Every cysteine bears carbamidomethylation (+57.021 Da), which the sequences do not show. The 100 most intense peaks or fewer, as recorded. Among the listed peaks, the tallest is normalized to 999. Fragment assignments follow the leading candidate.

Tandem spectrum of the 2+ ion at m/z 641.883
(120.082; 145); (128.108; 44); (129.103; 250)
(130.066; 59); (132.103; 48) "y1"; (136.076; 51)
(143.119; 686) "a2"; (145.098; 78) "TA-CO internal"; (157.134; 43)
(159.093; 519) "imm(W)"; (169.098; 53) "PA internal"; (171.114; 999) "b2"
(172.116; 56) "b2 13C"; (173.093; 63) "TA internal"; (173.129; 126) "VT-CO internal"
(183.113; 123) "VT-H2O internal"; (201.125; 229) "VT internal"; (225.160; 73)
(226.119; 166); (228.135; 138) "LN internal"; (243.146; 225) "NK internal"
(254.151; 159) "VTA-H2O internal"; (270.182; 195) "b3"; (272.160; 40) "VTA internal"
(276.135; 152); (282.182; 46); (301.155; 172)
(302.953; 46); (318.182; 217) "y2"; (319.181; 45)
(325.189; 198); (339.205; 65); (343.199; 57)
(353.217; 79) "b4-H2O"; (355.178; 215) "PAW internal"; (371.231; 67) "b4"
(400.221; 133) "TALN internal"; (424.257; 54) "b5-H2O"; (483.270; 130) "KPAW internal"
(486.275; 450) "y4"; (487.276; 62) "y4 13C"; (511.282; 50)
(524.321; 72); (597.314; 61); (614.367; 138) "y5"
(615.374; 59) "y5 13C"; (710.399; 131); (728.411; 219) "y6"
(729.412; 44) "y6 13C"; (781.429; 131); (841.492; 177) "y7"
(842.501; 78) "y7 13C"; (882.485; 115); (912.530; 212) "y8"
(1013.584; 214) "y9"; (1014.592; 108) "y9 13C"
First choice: AVVTALNKPAWI, 99%
Elemental formula: C61H99N15O15
Cleavages seen: 9 of 11

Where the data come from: The biological material was derived from Arabidopsis thaliana. Sample conditions: strain: Col-0; genotype: wild type; material: seedlings (cotyledons); treatment: lincomycin; time: 6 days after sowing; extract: soluble protein fraction. Protein cleavage by trypsin. The spectra were recorded on Q Exactive.